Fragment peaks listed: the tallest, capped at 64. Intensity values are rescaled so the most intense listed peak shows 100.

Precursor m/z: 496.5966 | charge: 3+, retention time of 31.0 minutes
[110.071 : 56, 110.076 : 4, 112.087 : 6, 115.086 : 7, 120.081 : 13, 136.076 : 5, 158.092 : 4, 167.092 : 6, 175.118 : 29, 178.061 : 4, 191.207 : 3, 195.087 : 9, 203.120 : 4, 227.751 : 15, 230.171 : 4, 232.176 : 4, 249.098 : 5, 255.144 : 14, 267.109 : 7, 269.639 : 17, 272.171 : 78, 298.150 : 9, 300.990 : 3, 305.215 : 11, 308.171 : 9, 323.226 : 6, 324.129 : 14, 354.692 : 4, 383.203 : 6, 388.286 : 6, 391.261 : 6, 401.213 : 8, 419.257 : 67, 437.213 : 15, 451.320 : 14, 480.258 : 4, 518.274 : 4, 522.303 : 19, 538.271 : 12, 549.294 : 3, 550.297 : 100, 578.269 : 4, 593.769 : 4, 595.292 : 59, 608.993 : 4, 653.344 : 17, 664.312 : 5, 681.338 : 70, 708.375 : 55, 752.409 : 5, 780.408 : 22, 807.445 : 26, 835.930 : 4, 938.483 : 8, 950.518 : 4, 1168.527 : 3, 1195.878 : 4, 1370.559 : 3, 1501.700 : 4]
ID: [TMTpro]-NMMVLGHEPR (0.99)
Elemental formula: C57[13C]7H107N17[15N]2O17S2
Calculated monoisotopic mass: 1486.7709 Da
Error: -2.0 ppm
Explained intensity: 86%
Bond coverage: 9 of 9
Residues the ladder does not order: none
Assignments: {"y1+": 175.118, "y2+": 272.171, "y3+": 401.213, "y4+": 538.271, "y4++": 269.639, "y5+": 595.292, "y5++": 298.150, "y6+": 708.375, "y6++": 354.692, "y7+": 807.445, "y8+": 938.483, "b1+": 419.257, "b2+": 550.297, "b3+": 681.338, "b4+": 780.408, "b6+": 950.518, "y1-NH3+": 158.092, "y2-NH3+": 255.144, "y3-H2O+": 383.203, "y5-NH3+": 578.269, "b3-NH3+": 664.312, "a1+": 391.261, "a2+": 522.303, "a3+": 653.344, "a4+": 752.409, "internal-GH-CO": 167.092, "internal-GH": 195.087, "internal-HE-H2O": 249.098, "internal-HE": 267.109, "internal-LGH": 308.171, "internal-GHE": 324.129, "internal-LGHE": 437.213, "Imm-H": 110.071, "Imm-R-NH3": 112.087, "cleaved tag": 305.215}

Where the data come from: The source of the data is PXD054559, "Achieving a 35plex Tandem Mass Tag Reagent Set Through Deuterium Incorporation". Sample source (organism): Homo sapiens. The sample: material: cells. The proteins had been digested by trypsin. Note that fragmentation was by HCD.